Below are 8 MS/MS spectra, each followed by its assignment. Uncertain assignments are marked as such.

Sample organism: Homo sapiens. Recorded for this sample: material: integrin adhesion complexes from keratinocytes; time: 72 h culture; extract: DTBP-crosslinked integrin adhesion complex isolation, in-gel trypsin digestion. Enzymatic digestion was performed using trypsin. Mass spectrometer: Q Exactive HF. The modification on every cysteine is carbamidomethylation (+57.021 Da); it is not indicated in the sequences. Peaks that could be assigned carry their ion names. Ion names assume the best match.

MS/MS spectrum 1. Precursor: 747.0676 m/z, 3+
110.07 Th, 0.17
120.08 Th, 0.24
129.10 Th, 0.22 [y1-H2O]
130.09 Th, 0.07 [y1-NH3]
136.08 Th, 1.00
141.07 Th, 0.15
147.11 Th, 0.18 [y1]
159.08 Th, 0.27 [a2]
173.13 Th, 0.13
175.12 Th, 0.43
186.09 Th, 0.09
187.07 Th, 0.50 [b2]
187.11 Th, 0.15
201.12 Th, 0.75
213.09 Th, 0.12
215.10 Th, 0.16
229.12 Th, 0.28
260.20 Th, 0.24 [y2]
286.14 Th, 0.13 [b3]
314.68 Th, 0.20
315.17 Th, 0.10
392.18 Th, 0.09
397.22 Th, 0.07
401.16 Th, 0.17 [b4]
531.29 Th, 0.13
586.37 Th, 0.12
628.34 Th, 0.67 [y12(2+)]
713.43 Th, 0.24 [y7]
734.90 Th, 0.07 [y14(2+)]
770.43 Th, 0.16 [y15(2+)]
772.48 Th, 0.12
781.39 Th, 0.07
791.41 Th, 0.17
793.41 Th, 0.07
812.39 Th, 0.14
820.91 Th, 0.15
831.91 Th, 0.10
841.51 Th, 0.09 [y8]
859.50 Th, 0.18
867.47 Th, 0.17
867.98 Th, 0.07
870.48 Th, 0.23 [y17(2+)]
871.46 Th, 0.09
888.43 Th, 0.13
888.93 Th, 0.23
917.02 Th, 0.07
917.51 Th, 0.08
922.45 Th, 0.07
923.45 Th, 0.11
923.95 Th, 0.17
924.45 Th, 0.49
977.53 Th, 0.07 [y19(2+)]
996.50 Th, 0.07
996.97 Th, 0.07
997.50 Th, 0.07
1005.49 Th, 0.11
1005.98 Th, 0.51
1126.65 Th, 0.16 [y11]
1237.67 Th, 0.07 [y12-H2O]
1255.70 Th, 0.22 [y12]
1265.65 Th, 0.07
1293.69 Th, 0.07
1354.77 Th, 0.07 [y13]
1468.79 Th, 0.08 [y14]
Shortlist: {"GEVDVSLANVEGDLKGPALDIK": 0.99}

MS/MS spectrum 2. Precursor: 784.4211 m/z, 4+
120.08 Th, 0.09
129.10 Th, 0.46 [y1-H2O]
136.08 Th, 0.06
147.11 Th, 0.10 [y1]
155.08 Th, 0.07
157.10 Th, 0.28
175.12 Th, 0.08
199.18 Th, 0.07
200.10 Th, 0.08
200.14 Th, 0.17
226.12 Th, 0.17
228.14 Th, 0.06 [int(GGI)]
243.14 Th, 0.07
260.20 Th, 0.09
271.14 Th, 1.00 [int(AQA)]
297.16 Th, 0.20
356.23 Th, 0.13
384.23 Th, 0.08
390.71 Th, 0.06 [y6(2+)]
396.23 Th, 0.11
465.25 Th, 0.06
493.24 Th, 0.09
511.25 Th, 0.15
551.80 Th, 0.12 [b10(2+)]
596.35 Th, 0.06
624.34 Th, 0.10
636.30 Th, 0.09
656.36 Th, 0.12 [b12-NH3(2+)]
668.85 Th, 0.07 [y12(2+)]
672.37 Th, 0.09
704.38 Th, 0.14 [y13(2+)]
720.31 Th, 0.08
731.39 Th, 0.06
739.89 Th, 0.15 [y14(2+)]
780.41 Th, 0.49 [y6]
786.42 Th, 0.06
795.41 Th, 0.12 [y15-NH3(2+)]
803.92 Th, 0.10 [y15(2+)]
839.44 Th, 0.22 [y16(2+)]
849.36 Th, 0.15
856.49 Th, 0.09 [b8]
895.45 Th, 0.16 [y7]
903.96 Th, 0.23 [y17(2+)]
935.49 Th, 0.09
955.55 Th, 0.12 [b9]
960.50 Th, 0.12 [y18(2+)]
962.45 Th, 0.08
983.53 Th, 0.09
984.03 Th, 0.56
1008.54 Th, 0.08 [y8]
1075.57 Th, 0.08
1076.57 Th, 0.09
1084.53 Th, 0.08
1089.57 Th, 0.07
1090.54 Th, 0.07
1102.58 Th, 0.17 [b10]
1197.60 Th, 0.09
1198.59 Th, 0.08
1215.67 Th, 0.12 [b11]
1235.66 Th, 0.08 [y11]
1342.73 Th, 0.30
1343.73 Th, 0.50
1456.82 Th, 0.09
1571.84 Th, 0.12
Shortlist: {"KLISPESTVM(+15.99)LLEAQAATGGIIDPHRNEK": 0.99}

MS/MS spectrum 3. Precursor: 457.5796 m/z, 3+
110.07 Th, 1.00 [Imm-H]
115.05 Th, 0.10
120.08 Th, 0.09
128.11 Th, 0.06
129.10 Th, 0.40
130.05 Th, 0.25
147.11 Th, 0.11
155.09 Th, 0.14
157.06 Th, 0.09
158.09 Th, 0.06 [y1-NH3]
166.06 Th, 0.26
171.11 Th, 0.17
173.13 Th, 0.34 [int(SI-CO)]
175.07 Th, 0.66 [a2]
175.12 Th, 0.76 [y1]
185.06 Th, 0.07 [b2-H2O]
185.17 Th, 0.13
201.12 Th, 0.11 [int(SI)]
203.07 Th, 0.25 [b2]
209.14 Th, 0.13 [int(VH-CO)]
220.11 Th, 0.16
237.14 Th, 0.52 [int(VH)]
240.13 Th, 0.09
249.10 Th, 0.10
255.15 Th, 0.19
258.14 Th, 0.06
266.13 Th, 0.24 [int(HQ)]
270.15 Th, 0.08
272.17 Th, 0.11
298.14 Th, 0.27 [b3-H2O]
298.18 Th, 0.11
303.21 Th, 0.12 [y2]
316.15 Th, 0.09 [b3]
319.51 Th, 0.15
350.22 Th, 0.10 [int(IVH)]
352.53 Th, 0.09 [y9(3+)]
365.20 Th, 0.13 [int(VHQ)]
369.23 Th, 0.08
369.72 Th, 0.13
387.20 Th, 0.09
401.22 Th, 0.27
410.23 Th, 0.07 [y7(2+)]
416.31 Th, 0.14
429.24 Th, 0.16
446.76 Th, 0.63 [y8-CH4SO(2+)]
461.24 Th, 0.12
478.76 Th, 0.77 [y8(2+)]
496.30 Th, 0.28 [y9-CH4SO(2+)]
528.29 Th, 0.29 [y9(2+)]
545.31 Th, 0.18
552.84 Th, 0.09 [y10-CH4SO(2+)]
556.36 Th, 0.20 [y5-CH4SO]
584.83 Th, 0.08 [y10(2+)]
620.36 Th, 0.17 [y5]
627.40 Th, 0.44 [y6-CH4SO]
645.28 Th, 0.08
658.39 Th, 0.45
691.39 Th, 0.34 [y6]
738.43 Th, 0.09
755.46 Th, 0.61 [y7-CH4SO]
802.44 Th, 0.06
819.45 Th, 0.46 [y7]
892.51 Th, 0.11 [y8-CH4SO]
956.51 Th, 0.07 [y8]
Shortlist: {"DSIVHQAGM(+15.99)LKR": 0.99}

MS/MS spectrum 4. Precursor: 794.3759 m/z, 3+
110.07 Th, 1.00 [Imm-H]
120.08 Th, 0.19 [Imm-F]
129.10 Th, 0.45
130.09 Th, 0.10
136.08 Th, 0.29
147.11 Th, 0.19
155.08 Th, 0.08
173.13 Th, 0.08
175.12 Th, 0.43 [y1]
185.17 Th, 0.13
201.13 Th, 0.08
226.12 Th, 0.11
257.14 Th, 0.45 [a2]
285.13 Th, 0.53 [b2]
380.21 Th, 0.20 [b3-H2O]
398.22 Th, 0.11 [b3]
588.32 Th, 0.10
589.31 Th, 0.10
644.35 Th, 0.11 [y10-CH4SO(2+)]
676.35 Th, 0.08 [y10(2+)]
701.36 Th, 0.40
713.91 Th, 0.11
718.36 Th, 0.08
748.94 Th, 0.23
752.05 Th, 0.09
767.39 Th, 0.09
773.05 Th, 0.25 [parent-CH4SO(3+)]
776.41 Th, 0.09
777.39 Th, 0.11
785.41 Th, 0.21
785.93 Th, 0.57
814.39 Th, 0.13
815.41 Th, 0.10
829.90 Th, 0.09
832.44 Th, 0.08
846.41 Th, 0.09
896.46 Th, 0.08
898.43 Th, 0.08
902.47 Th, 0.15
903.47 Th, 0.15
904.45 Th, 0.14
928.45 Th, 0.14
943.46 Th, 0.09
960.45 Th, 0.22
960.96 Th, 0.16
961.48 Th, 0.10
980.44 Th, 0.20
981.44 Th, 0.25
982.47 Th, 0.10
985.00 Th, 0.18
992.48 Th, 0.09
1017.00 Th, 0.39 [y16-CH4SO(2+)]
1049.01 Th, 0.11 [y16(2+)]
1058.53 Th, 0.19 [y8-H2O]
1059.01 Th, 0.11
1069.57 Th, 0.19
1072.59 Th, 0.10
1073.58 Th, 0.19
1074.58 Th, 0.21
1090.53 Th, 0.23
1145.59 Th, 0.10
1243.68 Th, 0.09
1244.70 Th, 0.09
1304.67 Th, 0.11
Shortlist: {"HFILDECDKM(+15.99)LEQLDM(+15.99)RR": 0.60, "none of these": 0.40}

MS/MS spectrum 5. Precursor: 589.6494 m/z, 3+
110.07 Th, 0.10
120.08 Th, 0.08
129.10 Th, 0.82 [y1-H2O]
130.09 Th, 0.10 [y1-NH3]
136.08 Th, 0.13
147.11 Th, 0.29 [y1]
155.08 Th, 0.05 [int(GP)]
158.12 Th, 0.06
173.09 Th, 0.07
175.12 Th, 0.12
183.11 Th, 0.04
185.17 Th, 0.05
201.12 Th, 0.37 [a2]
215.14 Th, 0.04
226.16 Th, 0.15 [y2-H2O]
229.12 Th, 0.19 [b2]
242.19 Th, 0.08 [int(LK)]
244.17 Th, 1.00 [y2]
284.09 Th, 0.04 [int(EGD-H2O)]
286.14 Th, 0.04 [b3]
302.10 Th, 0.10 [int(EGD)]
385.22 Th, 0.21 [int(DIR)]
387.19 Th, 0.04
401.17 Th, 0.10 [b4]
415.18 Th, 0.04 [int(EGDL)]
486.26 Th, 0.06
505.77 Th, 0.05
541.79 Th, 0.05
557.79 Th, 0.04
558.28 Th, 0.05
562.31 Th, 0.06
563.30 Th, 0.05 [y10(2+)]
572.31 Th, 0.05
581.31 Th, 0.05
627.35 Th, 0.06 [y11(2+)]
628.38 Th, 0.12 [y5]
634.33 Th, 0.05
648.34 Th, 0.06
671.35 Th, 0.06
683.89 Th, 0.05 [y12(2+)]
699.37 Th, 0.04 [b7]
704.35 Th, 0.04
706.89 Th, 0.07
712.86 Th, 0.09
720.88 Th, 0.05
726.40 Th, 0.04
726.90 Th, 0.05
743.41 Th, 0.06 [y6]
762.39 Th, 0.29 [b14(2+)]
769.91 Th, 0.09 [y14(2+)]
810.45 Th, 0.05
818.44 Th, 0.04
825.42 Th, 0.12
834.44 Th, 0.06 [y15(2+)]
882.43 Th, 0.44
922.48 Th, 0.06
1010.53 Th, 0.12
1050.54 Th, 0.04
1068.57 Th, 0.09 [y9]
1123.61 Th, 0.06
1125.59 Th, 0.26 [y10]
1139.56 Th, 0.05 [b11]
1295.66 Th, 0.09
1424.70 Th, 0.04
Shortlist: {"VEGDLKGPEVDIRDPK": 0.99}

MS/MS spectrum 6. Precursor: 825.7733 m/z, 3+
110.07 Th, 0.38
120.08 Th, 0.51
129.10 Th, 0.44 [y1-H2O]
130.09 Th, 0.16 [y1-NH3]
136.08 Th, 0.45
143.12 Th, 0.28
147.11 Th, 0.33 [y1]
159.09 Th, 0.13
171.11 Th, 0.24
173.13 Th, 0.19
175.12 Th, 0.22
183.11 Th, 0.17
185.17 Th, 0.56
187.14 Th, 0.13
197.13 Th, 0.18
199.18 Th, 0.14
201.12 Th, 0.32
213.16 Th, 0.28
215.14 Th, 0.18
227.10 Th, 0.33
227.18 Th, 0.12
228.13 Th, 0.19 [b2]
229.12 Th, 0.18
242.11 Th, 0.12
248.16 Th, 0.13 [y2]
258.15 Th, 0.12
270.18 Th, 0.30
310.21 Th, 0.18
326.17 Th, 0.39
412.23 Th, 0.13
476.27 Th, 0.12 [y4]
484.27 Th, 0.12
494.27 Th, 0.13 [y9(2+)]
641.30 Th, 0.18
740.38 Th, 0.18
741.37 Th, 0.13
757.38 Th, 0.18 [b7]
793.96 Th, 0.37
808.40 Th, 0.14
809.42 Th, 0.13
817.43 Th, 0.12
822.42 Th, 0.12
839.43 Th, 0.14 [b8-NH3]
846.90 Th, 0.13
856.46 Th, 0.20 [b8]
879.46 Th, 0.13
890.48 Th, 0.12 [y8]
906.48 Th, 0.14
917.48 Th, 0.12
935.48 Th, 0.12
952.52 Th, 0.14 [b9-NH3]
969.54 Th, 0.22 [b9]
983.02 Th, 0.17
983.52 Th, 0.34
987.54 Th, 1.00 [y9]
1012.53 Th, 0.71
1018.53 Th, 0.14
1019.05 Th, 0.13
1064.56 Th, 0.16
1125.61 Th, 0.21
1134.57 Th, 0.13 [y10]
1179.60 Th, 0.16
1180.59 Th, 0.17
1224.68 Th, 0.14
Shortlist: {"LNSNTQVVLLSATM(+15.99)PSDVLEVTK": 0.90}

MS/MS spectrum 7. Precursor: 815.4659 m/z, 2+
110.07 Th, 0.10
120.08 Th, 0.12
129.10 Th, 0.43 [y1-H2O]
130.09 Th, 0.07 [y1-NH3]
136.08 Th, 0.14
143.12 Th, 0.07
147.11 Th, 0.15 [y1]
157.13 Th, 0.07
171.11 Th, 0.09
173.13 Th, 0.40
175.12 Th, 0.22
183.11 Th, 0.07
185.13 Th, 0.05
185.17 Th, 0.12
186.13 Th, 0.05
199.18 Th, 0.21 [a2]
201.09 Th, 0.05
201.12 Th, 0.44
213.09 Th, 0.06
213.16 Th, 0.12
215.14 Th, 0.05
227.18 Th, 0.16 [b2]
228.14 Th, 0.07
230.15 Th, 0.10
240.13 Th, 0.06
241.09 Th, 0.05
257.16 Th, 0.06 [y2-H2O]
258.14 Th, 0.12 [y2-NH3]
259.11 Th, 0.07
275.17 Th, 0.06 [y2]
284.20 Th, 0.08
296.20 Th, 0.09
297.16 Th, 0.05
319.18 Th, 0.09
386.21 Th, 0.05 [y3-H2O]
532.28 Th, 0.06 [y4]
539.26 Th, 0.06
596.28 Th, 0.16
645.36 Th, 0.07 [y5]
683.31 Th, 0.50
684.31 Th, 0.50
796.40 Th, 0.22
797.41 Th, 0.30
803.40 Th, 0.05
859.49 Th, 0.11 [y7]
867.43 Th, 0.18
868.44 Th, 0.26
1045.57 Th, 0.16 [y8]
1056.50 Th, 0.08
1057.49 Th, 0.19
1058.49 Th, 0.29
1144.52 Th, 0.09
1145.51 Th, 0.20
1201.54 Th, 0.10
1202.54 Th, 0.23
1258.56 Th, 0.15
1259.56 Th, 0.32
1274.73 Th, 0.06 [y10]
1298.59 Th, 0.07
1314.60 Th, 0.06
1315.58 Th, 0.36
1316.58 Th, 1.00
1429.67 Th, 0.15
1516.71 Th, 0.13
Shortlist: {"LLETKWTLLQEQK": 0.90}

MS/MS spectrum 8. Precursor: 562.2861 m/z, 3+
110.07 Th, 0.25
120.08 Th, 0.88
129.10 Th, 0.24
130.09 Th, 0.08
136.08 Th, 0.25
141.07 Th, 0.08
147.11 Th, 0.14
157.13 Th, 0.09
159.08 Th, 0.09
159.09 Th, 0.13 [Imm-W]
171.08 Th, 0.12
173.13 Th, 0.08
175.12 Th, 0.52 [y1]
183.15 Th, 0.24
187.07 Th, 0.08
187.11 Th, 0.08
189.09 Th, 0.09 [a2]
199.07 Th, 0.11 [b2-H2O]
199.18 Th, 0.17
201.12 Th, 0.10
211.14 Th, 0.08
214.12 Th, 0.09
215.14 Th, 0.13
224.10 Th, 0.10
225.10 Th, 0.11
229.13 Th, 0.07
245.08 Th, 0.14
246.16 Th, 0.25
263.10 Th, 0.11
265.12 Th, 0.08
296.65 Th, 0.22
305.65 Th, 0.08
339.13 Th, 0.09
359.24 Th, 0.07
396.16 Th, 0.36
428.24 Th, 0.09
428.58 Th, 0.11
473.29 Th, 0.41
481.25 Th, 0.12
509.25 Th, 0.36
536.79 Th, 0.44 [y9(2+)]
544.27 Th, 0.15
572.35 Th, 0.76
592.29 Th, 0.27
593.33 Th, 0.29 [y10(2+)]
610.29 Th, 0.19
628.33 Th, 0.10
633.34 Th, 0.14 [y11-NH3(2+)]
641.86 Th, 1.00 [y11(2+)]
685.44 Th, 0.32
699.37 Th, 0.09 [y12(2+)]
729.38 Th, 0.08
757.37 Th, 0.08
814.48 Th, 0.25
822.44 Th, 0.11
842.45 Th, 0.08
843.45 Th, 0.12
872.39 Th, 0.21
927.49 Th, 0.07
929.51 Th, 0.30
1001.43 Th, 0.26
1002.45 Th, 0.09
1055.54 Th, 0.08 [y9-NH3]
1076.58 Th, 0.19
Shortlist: {"ESADPLGAWLQDARR": 0.90}